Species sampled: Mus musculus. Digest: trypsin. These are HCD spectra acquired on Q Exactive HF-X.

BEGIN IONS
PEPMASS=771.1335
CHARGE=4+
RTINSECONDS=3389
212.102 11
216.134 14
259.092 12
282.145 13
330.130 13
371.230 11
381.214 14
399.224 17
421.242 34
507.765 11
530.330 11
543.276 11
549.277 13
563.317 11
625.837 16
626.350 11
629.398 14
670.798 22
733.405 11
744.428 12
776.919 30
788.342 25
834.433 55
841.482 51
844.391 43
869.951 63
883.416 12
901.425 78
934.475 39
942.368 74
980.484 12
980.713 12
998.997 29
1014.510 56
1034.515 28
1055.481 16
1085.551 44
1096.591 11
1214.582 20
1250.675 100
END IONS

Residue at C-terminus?
Residue: lysine (K).

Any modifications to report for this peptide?
No modification to report.

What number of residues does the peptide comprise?
30 residues long.

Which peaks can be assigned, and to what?
y13	1250.675
b8	901.425
y18++	869.951
b9	1014.510
y17++	834.433
y8	841.482
b10	1085.551
y19++	934.475
y8++	421.242
y16++	776.919
y20++	998.997
y21++	1034.515
b7	788.342
b11	1214.582
y13++	625.837
int SK	216.134
y6	629.398
int AEE	330.130
b8-H2O	883.416
int EE	259.092
y7	744.428
y5	530.330
y11	1096.591
y15++	733.405
b10++	543.276
y3-NH3	371.230

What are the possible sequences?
{"KEGEEQSLLAEEADSSKPGPSAPDVAAQLK": 0.99}